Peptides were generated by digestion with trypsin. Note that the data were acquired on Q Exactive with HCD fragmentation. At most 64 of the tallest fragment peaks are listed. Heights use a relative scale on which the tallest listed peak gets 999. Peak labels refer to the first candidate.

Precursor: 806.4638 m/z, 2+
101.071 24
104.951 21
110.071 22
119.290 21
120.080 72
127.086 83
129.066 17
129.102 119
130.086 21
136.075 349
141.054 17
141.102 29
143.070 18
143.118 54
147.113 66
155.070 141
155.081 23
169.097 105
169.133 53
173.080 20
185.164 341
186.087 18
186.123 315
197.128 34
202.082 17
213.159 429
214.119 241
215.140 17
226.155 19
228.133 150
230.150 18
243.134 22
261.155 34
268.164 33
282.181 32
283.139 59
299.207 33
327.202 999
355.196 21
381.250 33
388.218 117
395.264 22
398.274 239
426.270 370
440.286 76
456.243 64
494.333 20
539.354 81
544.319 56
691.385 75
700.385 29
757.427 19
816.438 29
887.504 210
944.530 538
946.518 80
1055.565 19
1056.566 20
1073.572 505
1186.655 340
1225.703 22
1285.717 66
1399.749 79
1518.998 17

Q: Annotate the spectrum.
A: 120.080 = imm(F) | 127.086 = int. GP-28 | 129.102 = y1-18 | 130.086 = y1-17 | 147.113 = y1 | 155.081 = int. GP | 169.133 = int. PV-28 | 185.164 = a2 | 186.123 = int. NV-28 | 197.128 = int. PV | 213.159 = b2 | 214.119 = int. NV | 215.140 = int. IE-28 | 228.133 = int. LN | 243.134 = int. IE | 299.207 = a3 | 327.202 = b3 | 388.218 = y4 | 398.274 = a4 | 426.270 = b4 | 440.286 = int. LNVI | 456.243 = int. NVIE | 539.354 = b5 | 544.319 = y5 | 691.385 = y6 | 700.385 = y13(2+) | 887.504 = y8 | 944.530 = y9 | 1055.565 = y10-18 | 1056.566 = y10-18+i | 1073.572 = y10 | 1186.655 = y11 | 1285.717 = y12

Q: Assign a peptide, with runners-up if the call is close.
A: VLNVIEGPVFRPGSK
Chance of being right: 99%